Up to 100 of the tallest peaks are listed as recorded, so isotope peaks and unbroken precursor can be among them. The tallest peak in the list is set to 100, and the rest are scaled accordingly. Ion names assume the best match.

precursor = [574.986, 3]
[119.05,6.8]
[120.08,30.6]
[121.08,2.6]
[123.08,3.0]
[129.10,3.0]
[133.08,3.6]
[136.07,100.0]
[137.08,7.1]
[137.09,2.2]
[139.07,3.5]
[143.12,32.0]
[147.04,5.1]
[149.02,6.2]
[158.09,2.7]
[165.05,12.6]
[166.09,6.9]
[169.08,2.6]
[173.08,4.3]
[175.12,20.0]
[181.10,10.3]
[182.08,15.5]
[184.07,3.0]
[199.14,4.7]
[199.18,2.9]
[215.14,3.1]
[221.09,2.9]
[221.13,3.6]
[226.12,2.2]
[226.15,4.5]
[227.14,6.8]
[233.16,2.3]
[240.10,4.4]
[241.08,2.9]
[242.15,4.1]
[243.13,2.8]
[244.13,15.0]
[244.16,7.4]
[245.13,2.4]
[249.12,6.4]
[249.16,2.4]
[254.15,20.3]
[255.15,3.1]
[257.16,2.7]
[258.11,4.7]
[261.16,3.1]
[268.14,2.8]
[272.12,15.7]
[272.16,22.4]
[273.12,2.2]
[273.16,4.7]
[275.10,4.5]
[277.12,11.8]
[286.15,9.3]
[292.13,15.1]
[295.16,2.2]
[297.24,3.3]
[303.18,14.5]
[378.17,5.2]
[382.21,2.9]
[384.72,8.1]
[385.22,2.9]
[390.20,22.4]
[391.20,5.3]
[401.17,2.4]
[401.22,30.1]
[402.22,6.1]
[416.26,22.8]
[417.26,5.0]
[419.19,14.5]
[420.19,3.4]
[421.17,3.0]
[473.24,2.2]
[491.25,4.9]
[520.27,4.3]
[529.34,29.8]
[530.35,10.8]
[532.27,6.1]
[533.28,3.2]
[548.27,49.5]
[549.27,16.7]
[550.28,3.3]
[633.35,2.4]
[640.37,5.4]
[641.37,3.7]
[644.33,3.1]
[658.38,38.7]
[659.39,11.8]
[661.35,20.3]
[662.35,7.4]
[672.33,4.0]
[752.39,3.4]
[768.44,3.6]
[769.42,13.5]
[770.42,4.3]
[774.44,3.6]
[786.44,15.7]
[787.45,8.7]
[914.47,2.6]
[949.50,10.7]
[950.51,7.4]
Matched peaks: 175.12 y1 +R, 303.18 y2 +Q, 416.26 y3 +L, 529.34 y4 +L, 658.38 y5 +E, 786.44 y6 +Q, 949.50 y7 +Y, 272.16 b2 +[Carbamidomethyl]-IT, 548.27 b4 +FE, 661.35 b5 +L, 774.44 b6 +I, 158.09 y1-NH3, 286.15 y2-NH3, 640.37 y5-H2O, 768.44 y6-H2O, 769.42 y6-NH3, 384.72 y6-H2O 2+, 254.15 b2-H2O, 401.22 b3-H2O, 143.12 a1, 244.16 a2, 520.27 a4, 633.35 a5, 215.14 int. EL-CO, 221.13 int. TF-CO, 240.10 int. QE-H2O, 242.15 int. LQ, 243.13 int. EL, 249.12 int. TF, 258.11 int. QE, 277.12 int. FE, 292.13 int. YQ, 378.17 int. TFE, 390.20 int. FEL, 421.17 int. YQE, 491.25 int. TFEL, 120.08 F immonium, 136.07 Y immonium, 121.08 F immonium isotope, 137.08 Y immonium isotope, 255.15 b2-H2O isotope, 273.16 b2 isotope, 385.22 y6-H2O 2+ isotope, 391.20 int. FEL isotope, 402.22 b3-H2O isotope, 417.26 y3 isotope, 530.35 y4 isotope, 549.27 b4 isotope, 550.28 b4 2nd isotope, 659.39 y5 isotope, 662.35 b5 isotope, 770.42 y6-NH3 isotope, 787.45 y6 isotope, 950.51 y7 isotope
Shortlist: {"[Carbamidomethyl]-ITFELIYQELLQR": 0.75}

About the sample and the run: The peptides result from digestion with trypsin. Fragmentation by HCD.